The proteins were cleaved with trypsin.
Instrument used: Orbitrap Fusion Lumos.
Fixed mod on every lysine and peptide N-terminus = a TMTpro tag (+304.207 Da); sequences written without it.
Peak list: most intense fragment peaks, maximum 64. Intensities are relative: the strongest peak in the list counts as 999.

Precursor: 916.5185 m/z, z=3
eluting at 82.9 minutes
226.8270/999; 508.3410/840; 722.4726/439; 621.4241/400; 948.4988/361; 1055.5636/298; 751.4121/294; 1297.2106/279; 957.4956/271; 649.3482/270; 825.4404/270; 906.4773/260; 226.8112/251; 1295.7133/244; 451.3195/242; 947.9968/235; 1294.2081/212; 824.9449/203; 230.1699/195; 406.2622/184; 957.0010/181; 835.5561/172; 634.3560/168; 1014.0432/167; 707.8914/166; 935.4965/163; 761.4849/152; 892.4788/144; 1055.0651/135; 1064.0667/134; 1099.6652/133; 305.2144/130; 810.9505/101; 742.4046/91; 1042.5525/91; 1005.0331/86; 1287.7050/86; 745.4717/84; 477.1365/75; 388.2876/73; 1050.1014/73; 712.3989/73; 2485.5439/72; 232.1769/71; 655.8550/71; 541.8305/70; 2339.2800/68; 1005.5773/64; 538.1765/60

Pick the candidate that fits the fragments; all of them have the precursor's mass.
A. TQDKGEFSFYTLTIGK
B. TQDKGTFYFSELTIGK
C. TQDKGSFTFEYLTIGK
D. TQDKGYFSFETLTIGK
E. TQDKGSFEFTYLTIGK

(A)
Count the b and y ions that match: 16 for A, 11 for B, 11 for C, 11 for D and 13 for E.

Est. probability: 0.99
What each peak is: 305.2144: whole tag | 406.2622: b1+ | 451.3195: y1+ | 508.3410: y2+ | 621.4241: y3+ | 634.3560: b6++ | 649.3482: b3+ | 707.8914: b7++ | 722.4726: y4+ | 742.4046: b8-H2O++ | 751.4121: b8++ | 824.9449: b9++ | 825.4404: y12-NH3++ | 835.5561: y5+ | 906.4773: b10++ | 947.9968: b11-H2O++ | 948.4988: b11-H2O++ isotope | 957.0010: b11++ | 957.4956: b11++ isotope | 1005.0331: b12-NH3++ | 1050.1014: y13++ | 1055.0651: b13-H2O++ | 1055.5636: b13-H2O++ isotope | 1064.0667: b13++ | 1099.6652: y7+